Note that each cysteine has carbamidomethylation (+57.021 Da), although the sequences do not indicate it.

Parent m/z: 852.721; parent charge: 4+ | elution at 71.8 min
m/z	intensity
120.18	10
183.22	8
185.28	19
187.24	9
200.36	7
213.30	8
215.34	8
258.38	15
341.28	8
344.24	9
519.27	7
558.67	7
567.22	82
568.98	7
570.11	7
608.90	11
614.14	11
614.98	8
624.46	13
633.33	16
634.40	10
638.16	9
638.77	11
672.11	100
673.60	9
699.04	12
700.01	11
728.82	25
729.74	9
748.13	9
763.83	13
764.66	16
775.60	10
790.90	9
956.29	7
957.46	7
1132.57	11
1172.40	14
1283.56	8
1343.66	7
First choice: LTFFNSTLNTSGLVAQGEALPIPGAHRPGLVTK at M+1
Chance of being right: 0.35
Interpreted peaks: F immonium (120.18) | a2+ (187.24) | b2+ (215.34) | b3-H2O+ (344.24) | y11++ (567.22) | y6+ or b11++ (614.14) | y19+++ (638.16) | y13++ (672.11) | b13++ (699.04) | y14++ (728.82) | y15++ (763.83) | y24+++ (790.90) | y11+ (1132.57) | b12+ (1283.56)

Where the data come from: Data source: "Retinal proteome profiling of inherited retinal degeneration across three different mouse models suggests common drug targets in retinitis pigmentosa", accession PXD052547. Source species: Mus musculus. The study profiles the retinal proteome of three inherited retinal degeneration mouse models (rd10, RhoP23H/WT and Rpe65 knockout) against age- and sex-matched wild-type mice to find shared disease pathways and drug targets in retinitis pigmentosa. Cohorts were raised at two institutions and measured in three facilities with data-dependent or data-independent acquisition. The runs here are P23H heterozygous retinas from one data-dependent acquisition cohort. Sample details: material: retina; genotype: RhoP23H/WT heterozygous; health: retinitis pigmentosa model (autosomal dominant). The proteins had been digested by trypsin. These are HCD spectra acquired on Orbitrap Fusion Lumos. Fragment masses are of low resolution, good to about 0.5 m/z.